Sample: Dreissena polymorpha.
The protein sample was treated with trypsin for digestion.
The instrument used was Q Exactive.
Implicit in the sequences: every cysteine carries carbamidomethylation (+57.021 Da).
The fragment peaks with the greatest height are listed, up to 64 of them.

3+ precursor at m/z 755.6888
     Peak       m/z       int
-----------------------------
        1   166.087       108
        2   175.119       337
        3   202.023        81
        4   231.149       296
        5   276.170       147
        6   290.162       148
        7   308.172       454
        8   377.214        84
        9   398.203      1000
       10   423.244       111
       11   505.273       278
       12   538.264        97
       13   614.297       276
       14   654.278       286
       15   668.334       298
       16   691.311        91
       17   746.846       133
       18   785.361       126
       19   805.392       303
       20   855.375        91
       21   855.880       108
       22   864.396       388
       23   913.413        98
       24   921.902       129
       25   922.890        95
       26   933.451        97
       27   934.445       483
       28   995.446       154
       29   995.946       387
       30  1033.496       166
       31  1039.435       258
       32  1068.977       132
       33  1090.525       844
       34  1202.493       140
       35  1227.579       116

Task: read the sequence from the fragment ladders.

A precursor at m/z 755.6888 with charge 3+ means a neutral mass of 2264.045 Da.

y series, C-terminal residue first, counted from water plus a proton (19.018):
y1 175.119: +156.101 = R
y3 377.214: +202.095 = a gap consistent with A + M, or T + T
y4 505.273: +128.059 = Q
y5 668.334: +163.061 = Y
y6 805.392: +137.058 = H
y7 934.445: +129.053 = E
y8 1033.496: +99.051 = V
y9 1090.525: +57.029 = G
y10 1227.579: +137.054 = H
MH+ minus the last y ion: 1037.47 = an unresolved gap

Series: b; read from: N-terminus; start: a proton (1.007):
b2 276.170: +275.163 = a gap consistent with F + K
b3 423.244: +147.074 = F
b4 538.264: +115.020 = D

Across the two ladders, b 538.264 to the complement of y 1227.579: 500.22 = an unresolved gap

Putting the steps together: {275.163}FD{500.22}HGVEHYQ{202.095}R. This is not a full sequence.

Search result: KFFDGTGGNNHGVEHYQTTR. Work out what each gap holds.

275.163 Da is KF, whose residues add up to 275.163.
500.22 Da is GTGGNN, whose residues add up to 500.198.
202.095 Da is TT, whose residues add up to 202.095.
The peptide's calculated mass is 2264.036 Da.

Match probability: 99%
Assignments:
- 175.12: y1
- 276.17: b2
- 377.21: y3
- 423.24: b3
- 505.27: y4
- 538.26: b4
- 614.30: y10^2+
- 668.33: y5
- 785.36: y14^2+
- 805.39: y6
- 855.38: y16-H2O^2+
- 855.88: y16-NH3^2+
- 864.40: y16^2+
- 921.90: y17^2+
- 934.45: y7
- 995.45: b18^2+
- 1033.50: y8
- 1068.98: y19^2+
- 1090.53: y9
- 1227.58: y10